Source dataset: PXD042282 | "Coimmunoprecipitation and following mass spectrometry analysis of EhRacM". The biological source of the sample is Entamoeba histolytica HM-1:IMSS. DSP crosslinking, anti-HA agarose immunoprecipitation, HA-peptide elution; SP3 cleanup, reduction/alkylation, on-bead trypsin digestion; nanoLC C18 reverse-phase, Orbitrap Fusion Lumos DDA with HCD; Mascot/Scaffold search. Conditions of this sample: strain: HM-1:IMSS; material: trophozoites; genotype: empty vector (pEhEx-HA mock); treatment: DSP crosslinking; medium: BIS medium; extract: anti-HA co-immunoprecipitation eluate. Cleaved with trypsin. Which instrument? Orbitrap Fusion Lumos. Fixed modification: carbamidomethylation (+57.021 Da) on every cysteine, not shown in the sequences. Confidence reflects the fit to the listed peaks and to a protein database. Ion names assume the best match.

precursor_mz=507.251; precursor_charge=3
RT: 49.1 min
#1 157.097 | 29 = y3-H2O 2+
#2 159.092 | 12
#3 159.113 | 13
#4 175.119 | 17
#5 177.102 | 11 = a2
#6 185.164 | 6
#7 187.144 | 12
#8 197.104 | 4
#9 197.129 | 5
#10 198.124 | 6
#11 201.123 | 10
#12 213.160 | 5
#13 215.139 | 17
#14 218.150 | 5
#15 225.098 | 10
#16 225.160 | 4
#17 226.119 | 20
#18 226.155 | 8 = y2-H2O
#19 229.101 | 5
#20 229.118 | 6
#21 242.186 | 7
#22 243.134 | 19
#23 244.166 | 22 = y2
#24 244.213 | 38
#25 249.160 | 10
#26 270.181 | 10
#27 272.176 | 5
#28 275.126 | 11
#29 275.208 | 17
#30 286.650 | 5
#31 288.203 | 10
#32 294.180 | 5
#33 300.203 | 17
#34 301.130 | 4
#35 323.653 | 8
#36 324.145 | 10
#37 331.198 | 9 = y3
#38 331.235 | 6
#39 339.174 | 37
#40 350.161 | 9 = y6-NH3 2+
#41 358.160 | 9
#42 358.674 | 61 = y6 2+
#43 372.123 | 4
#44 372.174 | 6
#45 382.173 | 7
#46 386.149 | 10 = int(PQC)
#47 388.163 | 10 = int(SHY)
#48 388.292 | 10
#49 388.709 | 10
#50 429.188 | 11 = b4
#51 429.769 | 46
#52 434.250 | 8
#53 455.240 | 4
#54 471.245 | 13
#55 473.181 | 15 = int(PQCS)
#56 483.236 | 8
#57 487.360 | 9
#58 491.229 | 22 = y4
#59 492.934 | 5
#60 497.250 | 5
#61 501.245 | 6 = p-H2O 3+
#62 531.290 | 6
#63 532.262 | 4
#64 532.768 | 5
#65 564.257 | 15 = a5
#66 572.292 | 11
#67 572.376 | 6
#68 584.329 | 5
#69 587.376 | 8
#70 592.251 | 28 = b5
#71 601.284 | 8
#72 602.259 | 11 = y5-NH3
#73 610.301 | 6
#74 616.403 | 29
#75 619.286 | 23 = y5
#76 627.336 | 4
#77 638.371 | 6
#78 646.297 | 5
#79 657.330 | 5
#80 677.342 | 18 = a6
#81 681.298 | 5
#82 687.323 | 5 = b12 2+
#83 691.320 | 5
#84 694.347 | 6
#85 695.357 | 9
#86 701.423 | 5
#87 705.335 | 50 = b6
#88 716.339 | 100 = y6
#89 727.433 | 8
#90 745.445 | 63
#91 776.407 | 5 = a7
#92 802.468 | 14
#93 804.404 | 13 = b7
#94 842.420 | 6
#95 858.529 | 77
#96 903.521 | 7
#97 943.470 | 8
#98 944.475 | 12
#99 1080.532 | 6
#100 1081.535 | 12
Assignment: GFSHYLVPQCSPK
Confidence: confident
Modified residues: only the fixed ones
Monoisotopic mass: 1518.7289 Da
Protein: adenylyl-sulfate kinase (EHI_179080, C4LUW9)
Location: 227-239
Neutral mass: 1518.731 Da